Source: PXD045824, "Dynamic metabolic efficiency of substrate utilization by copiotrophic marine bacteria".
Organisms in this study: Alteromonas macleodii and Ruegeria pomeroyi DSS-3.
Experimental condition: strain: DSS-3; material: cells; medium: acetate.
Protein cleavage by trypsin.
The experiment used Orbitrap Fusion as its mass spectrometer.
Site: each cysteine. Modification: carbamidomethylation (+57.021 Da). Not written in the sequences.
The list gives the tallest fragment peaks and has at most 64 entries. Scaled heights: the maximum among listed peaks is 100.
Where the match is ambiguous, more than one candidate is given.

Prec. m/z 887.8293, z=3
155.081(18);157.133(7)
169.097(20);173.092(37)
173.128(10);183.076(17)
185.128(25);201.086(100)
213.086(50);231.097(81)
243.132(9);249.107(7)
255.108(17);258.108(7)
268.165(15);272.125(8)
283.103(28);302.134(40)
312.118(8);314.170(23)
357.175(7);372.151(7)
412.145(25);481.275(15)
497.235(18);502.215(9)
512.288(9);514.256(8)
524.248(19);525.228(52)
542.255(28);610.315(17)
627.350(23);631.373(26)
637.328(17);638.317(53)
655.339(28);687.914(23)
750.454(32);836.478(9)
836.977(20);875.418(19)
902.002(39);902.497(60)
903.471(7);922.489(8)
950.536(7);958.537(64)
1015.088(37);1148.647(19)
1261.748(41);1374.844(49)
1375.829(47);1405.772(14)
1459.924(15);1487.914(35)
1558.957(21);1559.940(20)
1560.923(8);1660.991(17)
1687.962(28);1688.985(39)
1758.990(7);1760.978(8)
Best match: LGNGAEIPAVGGVLRPGLMLLLAEAET, 90%
Formula: C118H201N31O36S
Calculated mass: 2660.4571 Da
Explained intensity: 40%
Backbone bonds with an ion: 8 of 26
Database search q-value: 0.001
Source protein: Histidine--tRNA ligase (SPO0668, Q5LVN2)
Location: 336-362
Measured neutral mass: 2660.466 Da
Stretches of unproven order: L1-E6, P8-V10, G11-L18, L22-A25, E26-T27
Annotated peaks:
155.081(18) unknown;157.133(7) unknown
169.097(20) unknown;173.092(37) unknown
173.128(10) unknown;183.076(17) unknown
185.128(25) unknown;201.086(100) unknown
213.086(50) unknown;231.097(81) y(2)-H2O
243.132(9) unknown;249.107(7) y(2)
255.108(17) unknown;258.108(7) int. GAE
268.165(15) int. PAV;272.125(8) int. AEA
283.103(28) unknown;302.134(40) y(3)-H2O
312.118(8) unknown;314.170(23) int. AEI
357.175(7) unknown;372.151(7) int. NGAE
412.145(25) unknown;481.275(15) int. PAVGGV
497.235(18) unknown;502.215(9) y(5)-H2O
512.288(9) int. PGLML;514.256(8) unknown
524.248(19) b(6)-H2O;525.228(52) b(6)-NH3
542.255(28) b(6);610.315(17) unknown
627.350(23) unknown;631.373(26) unknown
637.328(17) b(7)-H2O;638.317(53) b(7)-NH3
655.339(28) b(7);687.914(23) unknown
750.454(32) unknown;836.478(9) b(18)++
836.977(20) unknown;875.418(19) unknown
902.002(39) b(19)++;902.497(60) b(19)++ M+1
903.471(7) unknown;922.489(8) b(10)
950.536(7) unknown;958.537(64) b(20)++
1015.088(37) b(21)++;1148.647(19) unknown
1261.748(41) unknown;1374.844(49) unknown
1375.829(47) unknown;1405.772(14) unknown
1459.924(15) unknown;1487.914(35) unknown
1558.957(21) unknown;1559.940(20) unknown
1560.923(8) unknown;1660.991(17) unknown
1687.962(28) unknown;1688.985(39) unknown
1758.990(7) unknown;1760.978(8) unknown